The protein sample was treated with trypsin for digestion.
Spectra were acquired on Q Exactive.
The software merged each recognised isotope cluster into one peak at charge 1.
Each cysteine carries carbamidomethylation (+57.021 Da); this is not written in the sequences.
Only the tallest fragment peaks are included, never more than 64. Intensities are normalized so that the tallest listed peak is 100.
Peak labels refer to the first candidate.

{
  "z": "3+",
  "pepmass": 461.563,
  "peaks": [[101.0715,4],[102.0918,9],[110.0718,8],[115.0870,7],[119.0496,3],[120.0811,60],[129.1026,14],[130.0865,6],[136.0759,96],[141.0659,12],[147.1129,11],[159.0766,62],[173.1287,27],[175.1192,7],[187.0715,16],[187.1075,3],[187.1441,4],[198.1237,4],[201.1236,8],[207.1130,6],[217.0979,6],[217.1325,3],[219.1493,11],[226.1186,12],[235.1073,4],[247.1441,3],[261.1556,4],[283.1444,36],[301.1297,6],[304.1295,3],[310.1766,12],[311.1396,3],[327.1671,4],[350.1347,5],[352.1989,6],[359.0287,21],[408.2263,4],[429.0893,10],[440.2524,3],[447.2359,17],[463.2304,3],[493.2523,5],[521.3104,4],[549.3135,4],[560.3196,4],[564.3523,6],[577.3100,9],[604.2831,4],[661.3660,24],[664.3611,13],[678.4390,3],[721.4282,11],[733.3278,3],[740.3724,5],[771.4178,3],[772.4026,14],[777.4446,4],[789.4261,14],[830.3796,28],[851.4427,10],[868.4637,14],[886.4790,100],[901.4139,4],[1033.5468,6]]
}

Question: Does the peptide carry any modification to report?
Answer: No modifications to list.

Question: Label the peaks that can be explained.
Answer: 147.1129 y1; 310.1766 y2; 447.2359 y3; 560.3196 y4; 661.3660 y5; 789.4261 y6; 886.4790 y7; 1033.5468 y8; 187.0715 b2; 350.1347 b3; 129.1026 y1-H2O; 130.0865 y1-NH3; 771.4178 y6-H2O; 772.4026 y6-NH3; 868.4637 y7-H2O; 159.0766 a2; 198.1237 internal PQ-CO; 207.1130 internal AY-CO; 226.1186 internal PQ; 235.1073 internal AY; 283.1444 internal YF-CO; 301.1297 internal HY; 311.1396 internal YF; 327.1671 internal PQT; 352.1989 internal TIH; 440.2524 internal PQTI; 577.3100 internal PQTIH; 740.3724 internal PQTIHY; 101.0715 Q immonium; 110.0718 H immonium; 120.0811 F immonium; 136.0759 Y immonium

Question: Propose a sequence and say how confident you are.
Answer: DAYFPQTIHYK (confident, 99%)